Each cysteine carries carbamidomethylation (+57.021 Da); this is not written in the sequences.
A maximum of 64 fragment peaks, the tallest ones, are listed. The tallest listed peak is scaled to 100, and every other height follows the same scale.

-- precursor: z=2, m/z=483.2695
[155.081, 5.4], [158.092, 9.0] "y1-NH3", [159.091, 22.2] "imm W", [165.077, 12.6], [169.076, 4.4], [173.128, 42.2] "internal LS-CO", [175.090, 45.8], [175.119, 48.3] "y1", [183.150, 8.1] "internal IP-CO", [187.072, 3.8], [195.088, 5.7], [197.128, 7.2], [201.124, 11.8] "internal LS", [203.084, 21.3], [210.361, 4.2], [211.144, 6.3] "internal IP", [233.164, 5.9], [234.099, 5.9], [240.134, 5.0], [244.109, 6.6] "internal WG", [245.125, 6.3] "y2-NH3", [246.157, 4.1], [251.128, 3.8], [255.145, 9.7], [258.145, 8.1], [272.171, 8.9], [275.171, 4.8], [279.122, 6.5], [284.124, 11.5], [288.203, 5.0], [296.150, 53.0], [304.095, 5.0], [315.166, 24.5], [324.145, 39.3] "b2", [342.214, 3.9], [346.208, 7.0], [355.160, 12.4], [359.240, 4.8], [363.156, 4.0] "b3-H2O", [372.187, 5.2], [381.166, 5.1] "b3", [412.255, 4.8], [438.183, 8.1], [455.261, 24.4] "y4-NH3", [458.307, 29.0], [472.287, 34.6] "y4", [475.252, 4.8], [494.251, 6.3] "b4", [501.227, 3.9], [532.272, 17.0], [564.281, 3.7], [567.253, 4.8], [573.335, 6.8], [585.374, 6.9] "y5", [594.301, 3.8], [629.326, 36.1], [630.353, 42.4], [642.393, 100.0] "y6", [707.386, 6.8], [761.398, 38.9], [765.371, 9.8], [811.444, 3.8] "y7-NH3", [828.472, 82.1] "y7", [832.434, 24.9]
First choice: HWGIPLSR
Estimated confidence: 0.99
Runners-up: none in contention
Chemical formula: C45H68N14O10; Intensity explained: 46%; Bonds covered: 5 of 7; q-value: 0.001

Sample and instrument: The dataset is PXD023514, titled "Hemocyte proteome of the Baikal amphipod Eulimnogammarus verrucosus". Recorded for this sample: organism: Eulimnogammarus verrucosus; material: hemocytes. Proteins were cut into peptides with trypsin. Acquisition was done on Q Exactive.